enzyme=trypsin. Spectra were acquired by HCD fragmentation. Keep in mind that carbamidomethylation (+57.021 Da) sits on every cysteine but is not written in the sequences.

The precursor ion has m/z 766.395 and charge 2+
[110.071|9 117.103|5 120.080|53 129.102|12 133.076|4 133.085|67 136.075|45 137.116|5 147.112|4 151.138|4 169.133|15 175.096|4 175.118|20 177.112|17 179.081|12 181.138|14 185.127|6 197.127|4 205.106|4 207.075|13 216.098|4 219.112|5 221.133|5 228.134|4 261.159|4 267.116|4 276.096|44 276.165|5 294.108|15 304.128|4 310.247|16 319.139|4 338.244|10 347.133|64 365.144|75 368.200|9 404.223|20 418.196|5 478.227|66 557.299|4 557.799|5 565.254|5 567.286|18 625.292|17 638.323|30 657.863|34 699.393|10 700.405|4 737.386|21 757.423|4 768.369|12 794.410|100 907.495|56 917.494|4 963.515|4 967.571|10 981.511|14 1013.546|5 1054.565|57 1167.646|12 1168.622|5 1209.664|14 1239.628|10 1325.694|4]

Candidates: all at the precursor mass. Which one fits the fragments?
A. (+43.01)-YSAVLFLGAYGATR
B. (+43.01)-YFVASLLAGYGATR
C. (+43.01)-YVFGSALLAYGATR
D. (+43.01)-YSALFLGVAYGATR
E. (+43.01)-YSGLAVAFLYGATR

Option D: (+43.01)-YSALFLGVAYGATR.

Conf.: almost certain
Peak labels:
794.41	y8
365.14	b3
478.23	b4
347.13	b3-H2O
1054.57	y10
907.50	y9
120.08	immonium F
136.08	immonium Y
276.10	b2-H2O
638.32	y6
737.39	y7
175.12	y1
404.22	y4
567.29	y5
625.29	b5
294.11	b2
207.08	b1
179.08	a1
1167.65	y11
185.13	internal-AL
276.17	y2
261.16	internal-LF
228.13	internal-GVA